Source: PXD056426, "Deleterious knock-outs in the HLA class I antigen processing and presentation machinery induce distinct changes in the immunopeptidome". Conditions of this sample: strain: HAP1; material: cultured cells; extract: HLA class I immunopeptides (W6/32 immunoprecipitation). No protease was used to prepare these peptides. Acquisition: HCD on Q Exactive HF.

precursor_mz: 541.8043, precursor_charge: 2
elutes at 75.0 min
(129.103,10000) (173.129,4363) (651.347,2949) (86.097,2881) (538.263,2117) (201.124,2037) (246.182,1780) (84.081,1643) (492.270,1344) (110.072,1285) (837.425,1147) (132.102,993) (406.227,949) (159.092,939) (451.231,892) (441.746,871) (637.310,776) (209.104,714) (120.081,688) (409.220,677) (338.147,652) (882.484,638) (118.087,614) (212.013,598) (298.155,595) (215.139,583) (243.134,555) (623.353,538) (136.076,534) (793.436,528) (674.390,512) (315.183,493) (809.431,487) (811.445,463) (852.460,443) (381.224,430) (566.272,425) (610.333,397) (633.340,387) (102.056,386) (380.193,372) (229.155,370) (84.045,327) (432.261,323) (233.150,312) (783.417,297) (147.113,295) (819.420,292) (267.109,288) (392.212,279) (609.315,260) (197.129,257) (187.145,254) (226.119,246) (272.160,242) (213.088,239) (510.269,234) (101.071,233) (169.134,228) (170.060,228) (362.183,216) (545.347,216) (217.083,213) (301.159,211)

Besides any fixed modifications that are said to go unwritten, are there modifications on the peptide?
No modification to report.

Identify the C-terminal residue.
That is valine (V).

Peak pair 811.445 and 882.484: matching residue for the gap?
The observed gap, 71.039, agrees with the residue mass of alanine (A), 71.037.

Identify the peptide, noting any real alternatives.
{"SLAHELWKV": 0.99}

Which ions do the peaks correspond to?
84.045 = immonium E-H2O | 84.081 = immonium K-NH3 | 86.097 = immonium L/I | 102.056 = immonium E | 110.072 = immonium H | 118.087 = y1 | 159.092 = immonium W | 173.129 = a2 | 201.124 = b2 | 209.104 = internal AH | 215.139 = internal EL-CO | 229.155 = y2-NH3 | 243.134 = internal EL | 246.182 = y2 | 267.109 = internal HE | 272.160 = b3 | 315.183 = internal WK | 338.147 = internal AHE | 362.183 = internal HEL-H2O | 380.193 = internal HEL | 381.224 = a4 | 406.227 = y6(2+) | 409.220 = b4 | 432.261 = y3 | 441.746 = y7(2+) | 451.231 = internal LAHE | 510.269 = a5 | 538.263 = b5 | 545.347 = y4 | 566.272 = internal HELW | 623.353 = a6 | 633.340 = b6-H2O | 651.347 = b6 | 674.390 = y5 | 793.436 = y6-H2O | 809.431 = a7 | 811.445 = y6 | 819.420 = b7-H2O | 837.425 = b7 | 882.484 = y7

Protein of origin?
Trinucleotide repeat-containing gene 6A protein (TNRC6A, Q8NDV7), residues 1712 to 1720.